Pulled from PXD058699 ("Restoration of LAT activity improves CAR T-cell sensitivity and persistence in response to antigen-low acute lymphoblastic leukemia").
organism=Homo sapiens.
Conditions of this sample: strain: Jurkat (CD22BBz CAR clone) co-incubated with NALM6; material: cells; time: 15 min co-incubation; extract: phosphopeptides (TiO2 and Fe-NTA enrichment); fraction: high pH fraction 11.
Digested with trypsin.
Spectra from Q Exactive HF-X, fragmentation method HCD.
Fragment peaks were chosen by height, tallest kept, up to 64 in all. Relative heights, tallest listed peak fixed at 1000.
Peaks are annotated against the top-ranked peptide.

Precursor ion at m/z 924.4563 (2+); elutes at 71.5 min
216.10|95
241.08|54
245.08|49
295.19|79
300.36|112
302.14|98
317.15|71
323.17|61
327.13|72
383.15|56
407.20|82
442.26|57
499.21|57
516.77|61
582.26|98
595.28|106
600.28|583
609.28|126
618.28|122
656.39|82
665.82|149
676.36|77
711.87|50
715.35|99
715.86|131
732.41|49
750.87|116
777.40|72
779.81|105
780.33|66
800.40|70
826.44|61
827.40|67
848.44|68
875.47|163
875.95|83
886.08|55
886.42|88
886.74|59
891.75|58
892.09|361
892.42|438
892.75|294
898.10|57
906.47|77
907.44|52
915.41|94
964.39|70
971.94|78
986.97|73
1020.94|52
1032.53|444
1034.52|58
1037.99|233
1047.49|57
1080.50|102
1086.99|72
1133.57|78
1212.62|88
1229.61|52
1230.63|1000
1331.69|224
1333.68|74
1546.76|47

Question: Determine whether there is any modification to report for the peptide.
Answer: The answer is yes: a SILAC label on K18.

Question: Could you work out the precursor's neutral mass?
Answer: The calculation (m/z − 1.00728) × 2 returns 1846.898 Da.

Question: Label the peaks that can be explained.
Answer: 295.19: y3 | 442.26: y4 | 676.36: y6 | 777.40: y7 | 848.44: y8 | 1032.53: y10 | 516.77: y10^2 | 1133.57: y11 | 1230.63: y12 | 1331.69: y13 | 1546.76: y15 | 302.14: b3 | 618.28: b6 | 1212.62: y12-18 | 499.21: b5-18 | 317.15: internal-SQT

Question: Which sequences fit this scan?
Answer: TAESQTPTPSATSFFSGK(+4)
Est. probability: 99%

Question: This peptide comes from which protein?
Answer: Double-stranded RNA-specific adenosine deaminase (ADAR, P55265), residues 596 to 613.

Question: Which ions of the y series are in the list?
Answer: y3, y4, y6, y7, y8, y10, y11, y12, y13 and y15.